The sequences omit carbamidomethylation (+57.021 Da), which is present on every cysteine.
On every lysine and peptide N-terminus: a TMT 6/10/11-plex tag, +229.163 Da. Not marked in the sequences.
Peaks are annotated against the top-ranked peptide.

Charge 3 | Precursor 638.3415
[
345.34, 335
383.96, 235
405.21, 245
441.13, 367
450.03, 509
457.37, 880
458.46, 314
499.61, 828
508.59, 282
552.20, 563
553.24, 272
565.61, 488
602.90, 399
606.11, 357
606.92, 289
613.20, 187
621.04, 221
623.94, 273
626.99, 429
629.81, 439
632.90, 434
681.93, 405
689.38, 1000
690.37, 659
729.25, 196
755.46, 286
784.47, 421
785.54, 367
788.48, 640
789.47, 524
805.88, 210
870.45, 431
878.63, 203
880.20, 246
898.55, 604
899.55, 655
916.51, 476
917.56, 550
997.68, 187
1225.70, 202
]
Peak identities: 405.21: y3 | 552.20: y4 | 689.38: y5 | 345.34: y5^2 | 788.48: y6 | 916.51: y7 | 508.59: y8^2 | 565.61: y9^2 | 629.81: y10^2 | 729.25: y12^2 | 457.37: b2 | 784.47: b5 | 898.55: b6 | 997.68: b7 | 499.61: b7^2 | 613.20: b9^2 | 805.88: b12^2 | 870.45: b13^2 | 621.04: y10-H2O^2 | 458.46: b2 isotope | 553.24: y4 isotope
Rank 1: QVPTENVQVHFTER (0.99)
PTMs: only the fixed ones
Molecular formula: C81[13C]4H134N23[15N]O26
Precursor mass error: +1.1 ppm
Explained intensity: 56%
Backbone bonds with an ion: 11 of 13
From protein: Calcyclin-binding protein (CACYBP, Q9HB71)
Position in protein: 98-111
Precursor neutral mass: 1912.003 Da
Peptide ends: one end was not made by the enzyme
Residues the ladder does not order: Q1-V2, P3-T4

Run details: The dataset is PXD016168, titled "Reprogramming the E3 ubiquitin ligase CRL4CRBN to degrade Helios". The sample was prepared from Homo sapiens. Enzyme used for proteolysis: trypsin. Which instrument and fragmentation? Orbitrap Fusion Lumos and CID. Low-resolution MS/MS; allow 0.5 m/z on fragment masses.